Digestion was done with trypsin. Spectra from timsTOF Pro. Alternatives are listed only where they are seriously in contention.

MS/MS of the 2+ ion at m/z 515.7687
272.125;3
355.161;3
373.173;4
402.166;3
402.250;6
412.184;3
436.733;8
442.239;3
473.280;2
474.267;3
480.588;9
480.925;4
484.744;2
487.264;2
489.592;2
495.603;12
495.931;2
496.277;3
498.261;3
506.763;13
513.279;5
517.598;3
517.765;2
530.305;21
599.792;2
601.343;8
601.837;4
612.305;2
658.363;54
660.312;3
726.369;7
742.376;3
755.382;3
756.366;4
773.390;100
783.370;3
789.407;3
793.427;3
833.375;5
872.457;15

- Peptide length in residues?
  10 residues in total.

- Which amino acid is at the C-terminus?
  R, arginine.

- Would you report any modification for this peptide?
  Negative.

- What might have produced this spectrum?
  1. GTVDGAQINR, 0.99

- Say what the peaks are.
  402.250 (y3) | 530.305 (y4) | 601.343 (y5) | 658.363 (y6) | 773.390 (y7) | 872.457 (y8) | 436.733 (y8²⁺) | 487.264 (y9²⁺) | 373.173 (b4) | 742.376 (b8) | 513.279 (y4-NH3) | 755.382 (y7-H2O) | 756.366 (y7-NH3) | 355.161 (b4-H2O) | 412.184 (b5-H2O) | 506.763 (p-H2O²⁺) | 272.125 (int(VDG))